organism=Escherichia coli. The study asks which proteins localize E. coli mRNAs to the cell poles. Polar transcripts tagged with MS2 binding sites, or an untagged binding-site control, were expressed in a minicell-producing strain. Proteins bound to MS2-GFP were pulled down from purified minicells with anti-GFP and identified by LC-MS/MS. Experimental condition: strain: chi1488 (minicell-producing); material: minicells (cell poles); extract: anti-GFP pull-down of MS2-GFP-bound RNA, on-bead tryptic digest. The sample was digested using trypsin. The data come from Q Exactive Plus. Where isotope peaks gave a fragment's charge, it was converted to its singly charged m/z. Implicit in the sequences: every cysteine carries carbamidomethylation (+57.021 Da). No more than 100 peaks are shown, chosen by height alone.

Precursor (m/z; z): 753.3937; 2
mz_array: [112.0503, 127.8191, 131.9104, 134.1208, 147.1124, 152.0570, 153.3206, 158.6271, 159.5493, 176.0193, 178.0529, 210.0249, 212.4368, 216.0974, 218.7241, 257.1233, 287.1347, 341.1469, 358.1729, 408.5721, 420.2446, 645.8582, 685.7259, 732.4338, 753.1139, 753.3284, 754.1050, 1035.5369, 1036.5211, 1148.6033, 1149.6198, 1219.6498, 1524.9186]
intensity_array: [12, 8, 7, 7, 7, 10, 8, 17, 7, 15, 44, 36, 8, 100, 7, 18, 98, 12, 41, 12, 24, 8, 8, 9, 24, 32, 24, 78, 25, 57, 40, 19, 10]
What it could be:
#1 TNAALDTANTISSVK (fairly high)
Molecular formula: C62H108N18O25
Calculated mass: 1504.7733 Da
Precursor mass error: -0.3 ppm
Intensity explained: 55%
Cleavages seen: 6 of 14
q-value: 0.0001
Protein: Chaperone protein HscA (hscA, P0A6Z2)
Position in protein: 72-86
Taxon: Escherichia coli
Stretches of unproven order: T1-N2, D6-I11, S12-V14
Annotation:
y(1) 147.1124
y(4) 420.2446
y(10) 1035.5369
y(11) 1148.6033
y(12) 1219.6498
b(2) 216.0974
b(3) 287.1347
b(4) 358.1729
b(4)-17 341.1469
int NAA 257.1233